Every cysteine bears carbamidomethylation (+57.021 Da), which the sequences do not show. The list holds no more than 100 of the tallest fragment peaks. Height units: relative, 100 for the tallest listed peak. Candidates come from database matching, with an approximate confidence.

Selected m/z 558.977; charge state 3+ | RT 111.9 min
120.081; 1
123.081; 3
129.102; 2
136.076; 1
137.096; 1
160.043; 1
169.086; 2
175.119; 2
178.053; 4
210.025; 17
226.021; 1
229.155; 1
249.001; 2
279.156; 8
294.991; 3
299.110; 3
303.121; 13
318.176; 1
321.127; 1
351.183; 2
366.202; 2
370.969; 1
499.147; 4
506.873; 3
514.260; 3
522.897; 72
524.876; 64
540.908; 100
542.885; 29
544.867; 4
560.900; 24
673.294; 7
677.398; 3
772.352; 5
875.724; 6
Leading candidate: TERGNDVIIFLVGNK - highly likely, 90%
Modified residues: none | Elemental formula: C74H123N21O23 | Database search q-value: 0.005 | Source protein: Uncharacterized protein (CHLRE_01g047550v5, A8HN42) | Species: Chlamydomonas reinhardtii | Measured neutral mass: 1673.909 Da | Stretches of unproven order: T1-D6, F10-V12, G13-K15
Peak labels: 318.18 is y3 | 677.40 is y6 | 673.29 is b6 | 772.35 is b7 | 129.10 is y1-H2O | 120.08 is F immonium

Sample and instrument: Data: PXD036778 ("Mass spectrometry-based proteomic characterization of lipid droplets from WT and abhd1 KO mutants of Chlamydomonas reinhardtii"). Sample organism: Chlamydomonas reinhardtii. Sample details: material: isolated lipid droplets; treatment: nitrogen starvation; genotype: abhd1-1 knockout. Digested with trypsin. The instrument in this experiment was Q Exactive HF.